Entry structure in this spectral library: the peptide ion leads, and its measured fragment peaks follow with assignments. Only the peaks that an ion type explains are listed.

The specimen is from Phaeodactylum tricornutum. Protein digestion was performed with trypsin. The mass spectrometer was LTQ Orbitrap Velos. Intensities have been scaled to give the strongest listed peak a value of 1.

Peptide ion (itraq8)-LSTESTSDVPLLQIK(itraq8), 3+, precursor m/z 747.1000
(183.149;0.229) internal-PL-CO
(211.144;0.354) internal-PL
(242.150;0.076) internal-LQ
(305.211;0.055) intact tag
(324.228;0.123) internal-PLL
(418.294;0.202) b1
(451.316;0.564) y1
(452.284;0.132) internal-PLLQ
(505.325;0.076) b2
(508.343;0.316) y6++
(564.400;0.415) y2
(606.374;0.064) b3
(674.445;0.057) y3-H2O
(675.431;0.128) y3-NH3
(692.459;0.310) y3
(735.418;0.233) b4
(804.441;0.074) b5-H2O
(805.543;0.262) y4
(822.450;0.115) b5
(918.629;0.092) y5
(923.494;0.044) b6
(1015.681;0.490) y6
(1107.545;0.042) b8-H2O
(1125.556;1.000) b8
(1196.635;0.055) a9
(1224.621;0.575) b9
(1434.759;0.073) b11
Conf.: very strong, 99%

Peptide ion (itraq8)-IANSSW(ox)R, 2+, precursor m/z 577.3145
(112.087;0.178) imm(R-NH3)
(175.119;1.000) y1
(305.210;0.302) intact tag
(360.166;0.357) y2-NH3
(377.193;0.182) y2
(418.293;0.479) b1
(489.331;0.176) b2
(551.256;0.167) y4
(603.374;0.146) b3
(648.273;0.198) y5-NH3
(665.298;0.374) y5
(736.336;0.938) y6
Conf.: strong, 90%

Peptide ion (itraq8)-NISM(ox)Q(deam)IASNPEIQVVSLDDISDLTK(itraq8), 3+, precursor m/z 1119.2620
(199.108;0.093) internal-PE-CO
(227.102;0.480) internal-PE
(228.134;0.077) internal-QV
(340.186;0.206) internal-PEI
(451.313;0.291) y1
(468.244;0.397) internal-PEIQ
(532.337;0.099) b2
(552.361;0.347) y2
(665.451;0.151) y3
(780.472;0.111) y4
(867.503;0.411) y5
(895.448;0.253) b5
(980.598;0.083) y6
(1008.528;0.387) b6
(1079.565;0.466) b7
(1095.611;0.200) y7
(1148.583;0.080) b8-H2O
(1166.601;0.201) b8
(1210.638;0.450) y8
(1262.638;0.163) b9-H2O
(1280.643;1.000) b9
(1323.727;0.137) y9
(1410.753;0.622) y10
(1506.748;0.191) b11
(1509.825;0.394) y11
(1608.891;0.124) y12
(1619.838;0.111) b12
Conf.: strong, 90%